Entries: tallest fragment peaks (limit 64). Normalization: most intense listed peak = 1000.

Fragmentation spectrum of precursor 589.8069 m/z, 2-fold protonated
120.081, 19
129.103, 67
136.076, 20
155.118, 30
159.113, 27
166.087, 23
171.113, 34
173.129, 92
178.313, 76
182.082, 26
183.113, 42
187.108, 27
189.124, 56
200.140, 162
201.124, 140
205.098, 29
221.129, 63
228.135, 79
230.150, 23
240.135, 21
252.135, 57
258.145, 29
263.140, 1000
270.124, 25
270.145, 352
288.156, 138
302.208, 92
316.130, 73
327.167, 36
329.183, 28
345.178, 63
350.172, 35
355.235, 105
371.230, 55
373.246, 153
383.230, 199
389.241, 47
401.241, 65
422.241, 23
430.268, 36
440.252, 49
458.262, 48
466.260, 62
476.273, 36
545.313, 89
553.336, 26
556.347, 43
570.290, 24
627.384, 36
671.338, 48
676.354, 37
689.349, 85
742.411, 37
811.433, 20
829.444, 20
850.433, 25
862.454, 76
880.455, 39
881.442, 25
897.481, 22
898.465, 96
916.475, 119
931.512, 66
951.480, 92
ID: NLTKVADSSPF (high)
Mass error: +1.1 ppm; Bonds covered: 8 of 10; Protein: Macrophage-capping protein (CAPG, P40121); Residues: 262-272; Taxon: Homo sapiens; Specificity: one end was not made by the enzyme; Order not shown by the fragments: N1-L2, K4-V5
Fragment ions: F immonium = 120.081, y1 = 166.087, a2 = 200.140, b2 = 228.135, y2 = 263.140, b3 = 329.183, y3 = 350.172, b4-NH3 = 440.252, b5 = 556.347, b6 = 627.384, b7 = 742.411, b8-H2O = 811.433, b8 = 829.444, y8 = 850.433, b9-H2O = 898.465, b9 = 916.475, y9 = 951.480

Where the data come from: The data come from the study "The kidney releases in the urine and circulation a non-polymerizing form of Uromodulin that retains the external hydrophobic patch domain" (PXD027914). Derived from Homo sapiens. Sample details: method: Orbitrap Fusion Lumos, chymotrypsin digest, EThcD. Peptides were generated by digestion with chymotrypsin. Peptide fragmentation: HCD.